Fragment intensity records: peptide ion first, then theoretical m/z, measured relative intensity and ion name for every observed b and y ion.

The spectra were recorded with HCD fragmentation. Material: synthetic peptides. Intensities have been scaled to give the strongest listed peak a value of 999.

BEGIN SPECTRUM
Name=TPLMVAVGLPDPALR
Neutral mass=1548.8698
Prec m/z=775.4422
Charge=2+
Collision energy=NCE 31
m/z (Th),Height,assignment
175.119,59,y1
199.108,104,b2
312.192,314,b3
443.232,276,b4
456.293,999,y4
542.301,193,b5
571.320,12,y5
613.338,202,b6
668.373,349,y6
712.406,61,b7
769.428,46,b8
781.457,118,y7
838.478,731,y8
882.512,20,b9
937.547,380,y9
1008.584,661,y10
1107.652,340,y11
1238.693,187,y12
1351.777,60,y13
END SPECTRUM

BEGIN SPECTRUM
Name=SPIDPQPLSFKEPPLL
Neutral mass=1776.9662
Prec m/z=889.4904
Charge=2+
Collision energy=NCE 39
m/z (Th),Height,assignment
132.102,10,y1
185.092,393,b2
245.186,78,y2
298.176,313,b3
342.239,332,y3
413.203,394,b4
439.292,999,y4
510.256,34,b5
568.334,3,y5
638.314,33,b6
683.392,9,y12^2+
696.429,13,y6
843.497,6,y7
848.451,5,b8
930.529,9,y8
935.483,3,b9
1140.666,15,y10
1339.689,3,b12
1365.778,5,y12
END SPECTRUM

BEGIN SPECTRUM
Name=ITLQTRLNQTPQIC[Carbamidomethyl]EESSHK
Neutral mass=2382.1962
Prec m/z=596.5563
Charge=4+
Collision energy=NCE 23
m/z (Th),Height,assignment
147.113,57,y1
215.139,274,b2
405.521,18,y10^3+
438.679,20,y7^2+
458.236,18,y4
607.777,210,y10^2+
643.315,140,y16^3+
686.001,262,y17^3+
697.891,77,b12^2+
716.321,172,y6
723.695,999,y18^3+
757.378,637,y19^3+
779.352,158,y13^2+
876.352,82,y7
1028.497,29,y17^2+
1214.547,23,y10
END SPECTRUM